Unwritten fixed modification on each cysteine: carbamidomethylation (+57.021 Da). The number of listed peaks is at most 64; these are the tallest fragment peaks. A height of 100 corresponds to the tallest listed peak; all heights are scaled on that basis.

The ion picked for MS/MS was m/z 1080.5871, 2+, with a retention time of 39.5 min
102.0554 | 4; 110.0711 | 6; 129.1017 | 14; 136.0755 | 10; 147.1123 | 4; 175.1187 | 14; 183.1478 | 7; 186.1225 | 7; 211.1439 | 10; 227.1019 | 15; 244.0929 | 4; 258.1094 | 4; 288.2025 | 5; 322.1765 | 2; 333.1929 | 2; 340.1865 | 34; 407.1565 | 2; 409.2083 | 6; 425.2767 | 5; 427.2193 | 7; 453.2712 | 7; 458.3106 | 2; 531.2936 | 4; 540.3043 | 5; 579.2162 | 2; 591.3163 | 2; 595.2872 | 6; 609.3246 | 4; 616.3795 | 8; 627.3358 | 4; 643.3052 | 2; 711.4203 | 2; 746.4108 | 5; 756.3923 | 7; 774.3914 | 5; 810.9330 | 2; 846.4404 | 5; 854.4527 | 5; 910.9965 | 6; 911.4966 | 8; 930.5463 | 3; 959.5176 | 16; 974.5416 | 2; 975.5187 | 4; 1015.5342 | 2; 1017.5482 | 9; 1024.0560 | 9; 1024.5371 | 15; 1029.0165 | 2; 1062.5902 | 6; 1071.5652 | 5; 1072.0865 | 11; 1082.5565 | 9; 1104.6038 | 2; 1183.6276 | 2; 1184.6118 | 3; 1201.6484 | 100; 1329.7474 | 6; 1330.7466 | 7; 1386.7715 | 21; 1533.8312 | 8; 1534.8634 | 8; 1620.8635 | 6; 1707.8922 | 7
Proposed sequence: LPELSSFGKPSSSVQGTGLIR - 99%
Monoisotopic mass: 2159.1586 Da
Share of listed intensity explained: 76%
Cleavages seen: 15 of 20
From protein: Rho GTPase-activating protein 12 (ARHGAP12, Q8IWW6)
Taxon: Homo sapiens
Stretches of unproven order: S13-Q15, G16-T17, G18-L19
Fragment assignments:
102.0554 | 4 imm. E; 110.0711 | 6 none; 129.1017 | 14 none; 136.0755 | 10 none; 147.1123 | 4 none; 175.1187 | 14 y1; 183.1478 | 7 a2; 186.1225 | 7 int. GK; 211.1439 | 10 b2; 227.1019 | 15 int. PE; 244.0929 | 4 none; 258.1094 | 4 none; 288.2025 | 5 y2; 322.1765 | 2 b3-H2O; 333.1929 | 2 int. FGK; 340.1865 | 34 b3; 407.1565 | 2 none; 409.2083 | 6 none; 425.2767 | 5 a4; 427.2193 | 7 int. PELS; 453.2712 | 7 b4; 458.3106 | 2 y4; 531.2936 | 4 none; 540.3043 | 5 b5; 579.2162 | 2 none; 591.3163 | 2 none; 595.2872 | 6 none; 609.3246 | 4 b6-H2O; 616.3795 | 8 y6; 627.3358 | 4 b6; 643.3052 | 2 none; 711.4203 | 2 none; 746.4108 | 5 a7; 756.3923 | 7 b7-H2O; 774.3914 | 5 b7; 810.9330 | 2 y16 2+; 846.4404 | 5 none; 854.4527 | 5 y17 2+; 910.9965 | 6 y18 2+; 911.4966 | 8 y18 2+ isotope; 930.5463 | 3 y9; 959.5176 | 16 b9; 974.5416 | 2 none; 975.5187 | 4 y19 2+; 1015.5342 | 2 y20-NH3 2+; 1017.5482 | 9 none; 1024.0560 | 9 y20 2+; 1024.5371 | 15 none; 1029.0165 | 2 none; 1062.5902 | 6 none; 1071.5652 | 5 precursor-H2O 2+; 1072.0865 | 11 precursor-NH3 2+; 1082.5565 | 9 none; 1104.6038 | 2 y11; 1183.6276 | 2 y12-H2O; 1184.6118 | 3 y12-NH3; 1201.6484 | 100 y12; 1329.7474 | 6 y13; 1330.7466 | 7 y13 isotope; 1386.7715 | 21 y14; 1533.8312 | 8 y15; 1534.8634 | 8 none; 1620.8635 | 6 y16; 1707.8922 | 7 y17

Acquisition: The origin of the sample is Homo sapiens. Experimental condition: run type: fraction series; strain: HCCLM3; material: cells; health: hepatocellular carcinoma; method: Q Exactive, data-dependent LC-MS/MS. The spectra were recorded with HCD fragmentation.